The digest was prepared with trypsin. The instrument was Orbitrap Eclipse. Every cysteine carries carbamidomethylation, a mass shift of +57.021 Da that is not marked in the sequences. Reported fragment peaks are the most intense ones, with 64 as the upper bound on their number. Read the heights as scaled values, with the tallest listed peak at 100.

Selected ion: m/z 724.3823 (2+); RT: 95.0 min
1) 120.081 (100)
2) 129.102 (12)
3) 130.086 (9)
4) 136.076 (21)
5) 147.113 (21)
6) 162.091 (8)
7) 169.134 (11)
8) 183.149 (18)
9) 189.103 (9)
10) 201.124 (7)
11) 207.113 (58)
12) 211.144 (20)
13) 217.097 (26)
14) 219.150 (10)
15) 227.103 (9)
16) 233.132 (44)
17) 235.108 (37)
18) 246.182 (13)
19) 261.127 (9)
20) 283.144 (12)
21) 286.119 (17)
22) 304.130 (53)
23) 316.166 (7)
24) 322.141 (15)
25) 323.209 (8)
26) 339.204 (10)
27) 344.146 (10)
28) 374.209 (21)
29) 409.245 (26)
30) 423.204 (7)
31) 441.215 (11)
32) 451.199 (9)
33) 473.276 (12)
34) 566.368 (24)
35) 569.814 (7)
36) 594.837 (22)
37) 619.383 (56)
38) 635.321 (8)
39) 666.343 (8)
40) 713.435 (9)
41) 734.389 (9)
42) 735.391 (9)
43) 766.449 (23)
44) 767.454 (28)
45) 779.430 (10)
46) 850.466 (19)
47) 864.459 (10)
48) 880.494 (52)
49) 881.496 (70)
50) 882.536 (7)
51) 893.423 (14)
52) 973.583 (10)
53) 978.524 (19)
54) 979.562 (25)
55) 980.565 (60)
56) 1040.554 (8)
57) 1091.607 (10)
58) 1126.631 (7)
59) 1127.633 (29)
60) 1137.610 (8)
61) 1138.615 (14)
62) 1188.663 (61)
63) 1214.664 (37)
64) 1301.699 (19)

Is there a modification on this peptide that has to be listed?
No, none to report.

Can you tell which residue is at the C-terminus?
That is lysine (K).

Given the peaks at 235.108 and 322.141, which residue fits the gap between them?
A residue mass of 87.032, that of serine (S), matches the observed gap of 87.033.

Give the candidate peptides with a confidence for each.
FSSFVNFPIYVK
Probability correct: 0.99

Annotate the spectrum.
mz,ion
120.081,immonium F
129.102,y1-H2O
130.086,y1-NH3
136.076,immonium Y
147.113,y1
183.149,int PI-CO
207.113,a2
211.144,int PI
217.097,b2-H2O
235.108,b2
246.182,y2
304.130,b3-H2O
322.141,b3
374.209,int PIY
409.245,y3
451.199,b4-H2O
473.276,int PIYV
619.383,y5
766.449,y6
880.494,y7
979.562,y8
1126.631,y9

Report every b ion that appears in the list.
b2 and b3.